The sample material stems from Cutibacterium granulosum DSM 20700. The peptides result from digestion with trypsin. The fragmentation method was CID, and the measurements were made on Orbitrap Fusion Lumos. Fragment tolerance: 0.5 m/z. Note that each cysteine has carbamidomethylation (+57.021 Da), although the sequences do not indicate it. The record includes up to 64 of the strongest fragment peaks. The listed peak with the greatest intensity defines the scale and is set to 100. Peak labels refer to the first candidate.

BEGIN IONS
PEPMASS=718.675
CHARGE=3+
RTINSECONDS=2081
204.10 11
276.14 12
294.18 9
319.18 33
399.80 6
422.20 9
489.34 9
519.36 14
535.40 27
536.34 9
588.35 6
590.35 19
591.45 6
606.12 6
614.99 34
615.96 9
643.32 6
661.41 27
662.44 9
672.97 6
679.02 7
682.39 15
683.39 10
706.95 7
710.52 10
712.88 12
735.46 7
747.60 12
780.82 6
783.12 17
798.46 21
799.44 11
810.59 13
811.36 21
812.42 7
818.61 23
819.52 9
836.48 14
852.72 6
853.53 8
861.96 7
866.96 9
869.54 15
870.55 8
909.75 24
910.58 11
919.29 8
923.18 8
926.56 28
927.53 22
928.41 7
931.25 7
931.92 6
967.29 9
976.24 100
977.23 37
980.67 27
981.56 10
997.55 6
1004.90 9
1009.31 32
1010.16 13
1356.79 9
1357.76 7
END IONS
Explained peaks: 976.24 [b18^2], 614.99 [y12^2], 319.18 [y3], 1009.31 [y19^2], 926.56 [b8], 980.67 [y18^2], 661.41 [y7], 818.61 [b15^2], 811.36 [b7], 798.46 [y8], 590.35 [y6], 783.12 [b14^2], 682.39 [b6], 869.54 [y9], 519.36 [y5], 810.59 [y15^2], 276.14 [b3-18], 747.60 [b13^2], 712.88 [prec-18^3], 799.44 [y8 isotope], 204.10 [y2], 294.18 [b3], 1004.90 [b19^2], 662.44 [y7 isotope], 866.96 [y16^2], 422.20 [b4], 1356.79 [b12], 870.55 [y9 isotope], 1357.76 [b12 isotope], 931.25 [y17^2], 679.02 [b12^2], 861.96 [b16^2], 812.42 [b7 isotope], 399.80 [y8^2], 997.55 [y10], 591.45 [y6 isotope]
Proposed peptide: HGVQLFEDCAQAHAASIN[+0.9840]GK (98%)
Mods: deamidation on N18 | Calculated monoisotopic mass: 2152.9960 Da | Matched intensity: 66% | Cleavages seen: 18 of 19 | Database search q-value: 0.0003 | Observed mass: 2153.003 Da